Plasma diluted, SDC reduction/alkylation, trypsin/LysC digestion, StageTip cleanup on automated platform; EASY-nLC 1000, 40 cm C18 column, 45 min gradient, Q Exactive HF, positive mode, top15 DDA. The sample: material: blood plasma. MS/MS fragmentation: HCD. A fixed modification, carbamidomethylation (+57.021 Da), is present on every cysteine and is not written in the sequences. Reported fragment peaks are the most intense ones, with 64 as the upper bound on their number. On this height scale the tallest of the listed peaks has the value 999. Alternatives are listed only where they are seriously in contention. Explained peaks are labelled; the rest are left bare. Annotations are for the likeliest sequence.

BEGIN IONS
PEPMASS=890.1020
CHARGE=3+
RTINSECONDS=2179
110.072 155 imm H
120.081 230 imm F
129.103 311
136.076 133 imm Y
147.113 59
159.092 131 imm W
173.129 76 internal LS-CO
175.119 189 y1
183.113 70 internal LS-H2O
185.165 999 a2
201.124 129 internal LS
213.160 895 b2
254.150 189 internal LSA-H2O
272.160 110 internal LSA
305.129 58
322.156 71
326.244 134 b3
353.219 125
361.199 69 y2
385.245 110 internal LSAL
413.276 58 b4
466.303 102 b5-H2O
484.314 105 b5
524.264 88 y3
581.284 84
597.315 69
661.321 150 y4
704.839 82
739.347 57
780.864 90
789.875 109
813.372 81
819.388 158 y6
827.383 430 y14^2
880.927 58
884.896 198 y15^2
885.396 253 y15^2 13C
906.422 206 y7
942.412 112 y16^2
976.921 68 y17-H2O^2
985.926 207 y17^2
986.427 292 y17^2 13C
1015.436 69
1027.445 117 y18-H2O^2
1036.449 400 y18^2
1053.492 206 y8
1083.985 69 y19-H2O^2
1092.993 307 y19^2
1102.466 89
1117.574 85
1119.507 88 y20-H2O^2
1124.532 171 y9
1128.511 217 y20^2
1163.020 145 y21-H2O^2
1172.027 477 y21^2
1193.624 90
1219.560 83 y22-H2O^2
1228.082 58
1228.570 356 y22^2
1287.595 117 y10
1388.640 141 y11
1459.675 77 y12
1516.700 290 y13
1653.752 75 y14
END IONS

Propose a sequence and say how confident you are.
LVLSALTSDN[Deamidated]HGATYAFSGTHYWR
Chance of being right: 0.99
Other possibilities: nothing close

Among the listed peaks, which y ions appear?
y1, y2, y3, y4, y6, y7, y8, y9, y10, y11, y12, y13, y14, y15, y16, y17, y18, y19, y20, y21 and y22.